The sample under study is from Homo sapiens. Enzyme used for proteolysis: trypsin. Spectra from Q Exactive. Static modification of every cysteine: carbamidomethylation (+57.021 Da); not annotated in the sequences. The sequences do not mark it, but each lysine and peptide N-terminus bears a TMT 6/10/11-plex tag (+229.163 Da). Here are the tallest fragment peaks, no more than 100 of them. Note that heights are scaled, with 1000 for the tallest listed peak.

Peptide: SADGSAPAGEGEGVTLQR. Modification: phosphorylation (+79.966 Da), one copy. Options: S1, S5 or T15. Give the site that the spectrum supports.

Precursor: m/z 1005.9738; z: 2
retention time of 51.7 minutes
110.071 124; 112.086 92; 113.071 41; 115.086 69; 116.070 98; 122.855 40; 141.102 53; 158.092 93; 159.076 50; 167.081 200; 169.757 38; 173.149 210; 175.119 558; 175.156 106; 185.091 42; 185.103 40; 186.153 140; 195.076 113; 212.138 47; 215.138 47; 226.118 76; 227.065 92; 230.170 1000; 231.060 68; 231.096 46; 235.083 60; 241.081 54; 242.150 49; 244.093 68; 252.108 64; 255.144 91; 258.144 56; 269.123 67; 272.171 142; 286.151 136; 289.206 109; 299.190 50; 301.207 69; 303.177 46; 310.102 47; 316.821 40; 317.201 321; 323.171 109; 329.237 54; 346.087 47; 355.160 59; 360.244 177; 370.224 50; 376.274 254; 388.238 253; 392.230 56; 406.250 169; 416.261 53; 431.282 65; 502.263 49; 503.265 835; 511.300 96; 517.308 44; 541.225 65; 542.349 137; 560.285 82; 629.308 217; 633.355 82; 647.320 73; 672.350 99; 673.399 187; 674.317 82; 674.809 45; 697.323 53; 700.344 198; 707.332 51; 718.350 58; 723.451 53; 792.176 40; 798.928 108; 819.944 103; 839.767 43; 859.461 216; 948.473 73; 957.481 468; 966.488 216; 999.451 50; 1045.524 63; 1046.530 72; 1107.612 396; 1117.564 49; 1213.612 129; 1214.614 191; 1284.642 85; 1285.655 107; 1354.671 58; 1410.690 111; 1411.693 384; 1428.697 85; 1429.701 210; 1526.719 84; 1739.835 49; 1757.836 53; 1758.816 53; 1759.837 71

There is a fit between b1 at 317.201, b2 at 388.238 and b3 at 503.265 and S5, and none between b1 at 317.201, b2 at 388.238 and b3 at 503.265 and S1. The observation of y6 at 673.399, y8 at 859.461 and y12 at 1213.612 is consistent with S5 and inconsistent with T15. The modification sits at S5, so the peptide is SADGS[+79.9663]APAGEGEGVTLQR.

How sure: very strong
Peaks accounted for: 230.170 [cleaved tag]; 503.265 [b3]; 175.119 [y1]; 317.201 [b1]; 388.238 [b2]; 629.308 [b5-H3PO4]; 859.461 [y8]; 700.344 [b6-H3PO4]; 1214.614 [y12 isotope]; 673.399 [y6]; 360.244 [a2]; 286.151 [y2-NH3]; 1213.612 [y12]; 1410.690 [y15-H3PO4]; 289.206 [a1]; 1285.655 [y13 isotope]; 158.092 [y1-NH3]; 112.086 [Imm-R-NH3]; 1284.642 [y13]; 560.285 [b4]; 226.118 [internal-PAG]; 1046.530 [y10 isotope]; 244.093 [internal-ADG]; 541.225 [internal-PAGEGE]; 1045.524 [y10]; 355.160 [internal-PAGE]; 258.144 [internal-GVT]; 416.261 [y3]; 370.224 [b2-H2O]; 303.177 [y2]; 517.308 [y4]